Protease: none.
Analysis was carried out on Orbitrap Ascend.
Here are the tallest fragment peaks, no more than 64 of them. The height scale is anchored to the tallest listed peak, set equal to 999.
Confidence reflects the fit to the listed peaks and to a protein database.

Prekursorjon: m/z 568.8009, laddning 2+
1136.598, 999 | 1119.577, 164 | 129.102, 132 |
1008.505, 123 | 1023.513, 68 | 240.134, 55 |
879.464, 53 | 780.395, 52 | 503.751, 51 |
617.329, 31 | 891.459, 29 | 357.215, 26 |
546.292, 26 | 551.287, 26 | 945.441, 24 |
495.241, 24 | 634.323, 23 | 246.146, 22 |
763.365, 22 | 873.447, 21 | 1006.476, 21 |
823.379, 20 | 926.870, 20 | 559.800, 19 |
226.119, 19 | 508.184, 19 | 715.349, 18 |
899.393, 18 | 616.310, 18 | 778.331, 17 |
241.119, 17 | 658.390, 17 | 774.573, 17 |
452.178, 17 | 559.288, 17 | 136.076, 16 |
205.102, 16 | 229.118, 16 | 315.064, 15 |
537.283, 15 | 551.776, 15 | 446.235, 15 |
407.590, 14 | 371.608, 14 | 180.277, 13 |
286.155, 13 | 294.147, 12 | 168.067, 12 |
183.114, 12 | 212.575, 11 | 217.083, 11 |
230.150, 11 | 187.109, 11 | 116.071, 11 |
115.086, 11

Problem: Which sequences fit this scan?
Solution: KEVYNKENL
ID confidence: 99%

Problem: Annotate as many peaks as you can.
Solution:
mz,ion
1136.598,prec
1008.505,y8
240.134,b2-H2O
879.464,y7
780.395,y6
617.329,y5
891.459,b7
357.215,b3
634.323,b5
246.146,y2
763.365,y6-NH3
873.447,b7-H2O
559.800,prec-H2O^2+
616.310,b5-H2O
241.119,b2-NH3
136.076,immonium Y
229.118,y2-NH3
446.235,b7^2+
230.150,a2

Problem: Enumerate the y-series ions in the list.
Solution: y2, y5, y6, y7 and y8.

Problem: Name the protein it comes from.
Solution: F-box only protein 32 (FBXO32, Q969P5), residues 43 to 51.

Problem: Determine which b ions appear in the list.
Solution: b3, b5 and b7.